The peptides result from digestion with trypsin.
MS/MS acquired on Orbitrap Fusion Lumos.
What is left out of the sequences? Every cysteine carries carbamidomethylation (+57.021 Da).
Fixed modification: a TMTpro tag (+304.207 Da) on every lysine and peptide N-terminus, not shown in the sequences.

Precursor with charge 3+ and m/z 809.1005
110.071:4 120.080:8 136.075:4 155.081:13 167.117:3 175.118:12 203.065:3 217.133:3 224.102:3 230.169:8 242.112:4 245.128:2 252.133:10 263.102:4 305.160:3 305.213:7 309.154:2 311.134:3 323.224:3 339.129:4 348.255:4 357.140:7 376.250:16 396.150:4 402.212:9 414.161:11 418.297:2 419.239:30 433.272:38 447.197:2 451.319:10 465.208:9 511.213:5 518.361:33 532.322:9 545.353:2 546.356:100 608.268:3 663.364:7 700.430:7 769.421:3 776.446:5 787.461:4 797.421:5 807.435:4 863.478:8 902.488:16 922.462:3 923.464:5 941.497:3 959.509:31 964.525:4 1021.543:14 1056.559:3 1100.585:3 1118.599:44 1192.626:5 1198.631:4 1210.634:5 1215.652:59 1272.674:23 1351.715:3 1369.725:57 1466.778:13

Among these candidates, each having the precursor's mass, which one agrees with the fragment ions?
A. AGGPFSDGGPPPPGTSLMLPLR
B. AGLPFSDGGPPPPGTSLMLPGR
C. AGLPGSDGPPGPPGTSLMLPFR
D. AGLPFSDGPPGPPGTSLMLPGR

C fits best.

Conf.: 0.99
Marked peaks: 546.36 -> b3 | 1215.65 -> y11 | 1369.73 -> y13 | 1118.60 -> y10 | 433.27 -> b2 | 518.36 -> a3 | 959.51 -> b8 | 419.24 -> y3 | 1272.67 -> y12 | 902.49 -> b7 | 376.25 -> b1 | 1021.54 -> y9 | 155.08 -> internal PG | 1466.78 -> y14 | 175.12 -> y1 | 414.16 -> internal PGSDG | 252.13 -> internal GPP | 532.32 -> y4 | 402.21 -> y3-NH3 | 120.08 -> Imm-F | 863.48 -> y7 | 663.36 -> y5 | 305.21 -> cleaved tag | 700.43 -> b5 | 357.14 -> internal PGSD | 776.45 -> y6 | 1192.63 -> b11-H2O | 1210.63 -> b11 | 511.21 -> internal PGSDGP | 348.26 -> a1 | 787.46 -> b6 | 1198.63 -> y11-NH3 | 964.53 -> y8 | 242.11 -> internal PGS | 217.13 -> internal PF-CO | 224.10 -> internal PGS-H2O | 1351.72 -> y13-H2O | 1100.59 -> y10-H2O | 1056.56 -> b9 | 941.50 -> b8-H2O | 203.07 -> internal SD | 305.16 -> y2-NH3 | 309.15 -> internal GPPG | 245.13 -> internal PF